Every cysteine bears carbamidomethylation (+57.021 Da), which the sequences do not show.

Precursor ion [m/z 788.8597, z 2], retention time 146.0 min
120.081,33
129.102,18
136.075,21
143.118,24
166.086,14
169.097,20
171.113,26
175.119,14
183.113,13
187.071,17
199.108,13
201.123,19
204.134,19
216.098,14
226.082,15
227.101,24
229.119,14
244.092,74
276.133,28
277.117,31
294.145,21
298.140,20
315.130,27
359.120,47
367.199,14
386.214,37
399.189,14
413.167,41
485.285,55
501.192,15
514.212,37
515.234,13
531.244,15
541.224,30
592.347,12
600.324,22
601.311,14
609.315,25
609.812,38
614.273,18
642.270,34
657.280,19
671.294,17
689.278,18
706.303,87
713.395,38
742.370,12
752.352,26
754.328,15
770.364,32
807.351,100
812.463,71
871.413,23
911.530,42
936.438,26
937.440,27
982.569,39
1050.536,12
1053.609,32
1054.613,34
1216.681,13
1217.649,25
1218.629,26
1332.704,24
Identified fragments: 166.086 (y1 +F), 294.145 (y2 +Q), 706.303 (y6), 807.351 (y7 +T), 171.113 (b2 +GI), 614.273 (b7), 671.294 (b8 +G), 770.364 (b9 +V), 871.413 (b10 +T), 276.133 (y2-H2O), 277.117 (y2-NH3), 689.278 (y6-NH3), 752.352 (b9-H2O), 143.118 (a2), 742.370 (a9), 298.140 (PEA internal), 315.130 (ADQ internal), 399.189 (TPEA internal), 413.167 (PEAD internal), 541.224 (PEADQ internal), 120.081 (imm(F))
Proposed peptide: GIADDAAGVTPEADQF
ID confidence: probable
Modifications: none | Mass error: -0.3 ppm | Matched intensity: 37% | Backbone bonds with an ion: 7 of 15 | Neutral mass: 1575.705 Da | Residues whose order the peaks leave open: G1-I2, A3-A7, P11-D14
Probable co-eluting peptide: NEDYAAVVIDVPNR (2+, m/z 787.89): 175.119 (y1), 244.092 (b2), 359.120 (b3), 386.214 (y3), 485.285 (y4), 713.395 (y6), 812.463 (y7), 911.530 (y8), 982.569 (y9), 1053.609 (y10)

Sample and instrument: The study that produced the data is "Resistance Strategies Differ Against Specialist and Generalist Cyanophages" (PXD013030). Conditions of this sample: organism: Synechococcus; treatment: cyanophage infection. The protease here was trypsin. Acquired on Q Exactive with HCD.